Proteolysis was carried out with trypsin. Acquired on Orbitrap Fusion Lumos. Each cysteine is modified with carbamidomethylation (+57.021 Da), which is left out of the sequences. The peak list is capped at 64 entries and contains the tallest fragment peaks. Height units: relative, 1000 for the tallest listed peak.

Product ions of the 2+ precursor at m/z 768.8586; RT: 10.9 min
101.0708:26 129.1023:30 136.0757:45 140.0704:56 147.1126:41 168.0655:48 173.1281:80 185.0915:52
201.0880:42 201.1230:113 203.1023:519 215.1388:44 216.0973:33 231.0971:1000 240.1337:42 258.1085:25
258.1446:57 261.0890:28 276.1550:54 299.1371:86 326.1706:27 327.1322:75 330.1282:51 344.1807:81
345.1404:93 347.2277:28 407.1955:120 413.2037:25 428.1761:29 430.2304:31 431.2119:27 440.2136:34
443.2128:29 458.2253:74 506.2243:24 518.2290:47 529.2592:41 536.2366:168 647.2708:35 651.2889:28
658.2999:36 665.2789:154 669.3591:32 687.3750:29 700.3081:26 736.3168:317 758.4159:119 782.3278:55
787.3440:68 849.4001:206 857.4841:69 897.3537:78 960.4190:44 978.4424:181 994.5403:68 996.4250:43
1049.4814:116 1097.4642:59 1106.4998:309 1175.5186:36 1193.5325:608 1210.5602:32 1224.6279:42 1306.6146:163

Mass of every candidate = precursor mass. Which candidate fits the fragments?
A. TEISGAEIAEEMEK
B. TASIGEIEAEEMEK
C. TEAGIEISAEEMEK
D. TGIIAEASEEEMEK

Answer A: TEISGAEIAEEMEK.

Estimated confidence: 0.99
Assignments: 147.1126: y1; 276.1550: y2; 407.1955: y3; 536.2366: y4; 665.2789: y5; 736.3168: y6; 849.4001: y7; 978.4424: y8; 1049.4814: y9; 1106.4998: y10; 1193.5325: y11; 1306.6146: y12; 231.0971: b2; 344.1807: b3; 431.2119: b4; 129.1023: y1-H2O; 258.1446: y2-H2O; 518.2290: y4-H2O; 647.2708: y5-H2O; 1175.5186: y11-H2O; 326.1706: b3-H2O; 413.2037: b4-H2O; 203.1023: a2; 173.1281: internal-IS-CO; 201.0880: internal-AE; 201.1230: internal-IS; 216.0973: internal-SGA; 258.1085: internal-GAE; 261.0890: internal-EM; 330.1282: internal-AEE; 345.1404: internal-SGAE; 443.2128: internal-EIAE